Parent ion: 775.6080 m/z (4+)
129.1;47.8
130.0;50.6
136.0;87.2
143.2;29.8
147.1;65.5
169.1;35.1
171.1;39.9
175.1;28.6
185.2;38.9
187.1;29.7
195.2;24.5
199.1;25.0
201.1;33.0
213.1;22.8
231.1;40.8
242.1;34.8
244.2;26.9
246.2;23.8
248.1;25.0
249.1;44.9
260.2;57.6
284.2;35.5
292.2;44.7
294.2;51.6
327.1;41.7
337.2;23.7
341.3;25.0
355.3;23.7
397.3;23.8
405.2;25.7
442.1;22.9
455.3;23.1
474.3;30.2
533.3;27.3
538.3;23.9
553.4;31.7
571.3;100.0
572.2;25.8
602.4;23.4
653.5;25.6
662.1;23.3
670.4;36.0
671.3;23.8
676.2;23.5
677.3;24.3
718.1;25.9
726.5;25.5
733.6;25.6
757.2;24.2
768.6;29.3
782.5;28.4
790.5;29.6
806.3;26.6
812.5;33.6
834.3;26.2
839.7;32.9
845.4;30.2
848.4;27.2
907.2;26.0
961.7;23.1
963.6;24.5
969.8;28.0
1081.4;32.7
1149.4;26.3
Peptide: LGLAVIHGEAQCTELDMDDGRHS(+79.97)PPMVK, probability 99%
Modified residues: phosphorylation on S23
Formula: C127H208N37O45PS3
Theoretical neutral mass: 3098.4025 Da
Precursor error: +0.1 ppm
Species: Mus musculus
Measured neutral mass: 3098.403 Da
Stretches of unproven order: L1-G2, V5-E14, D16-D18, D19-S23, P25-M26
Marked peaks: 129.1 = y1-H2O | 147.1 = y1 | 171.1 = b2 | 246.2 = y2 | 284.2 = b3 | 337.2 = b4-H2O | 355.3 = b4 | 474.3 = y4 | 553.4 = y10-H3PO4++ or y5-H2O | 571.3 = y5 | 572.2 = y5 13C | 602.4 = y10++ | 768.6 = b15++ | 790.5 = y14-H3PO4++ | 839.7 = y14++ | 1149.4 = y21-H3PO4++

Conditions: In terms of species, the sample is from Mus musculus. Instrument = Orbitrap Fusion Lumos. Fragments were measured at unit resolution, so match them within 0.5 m/z.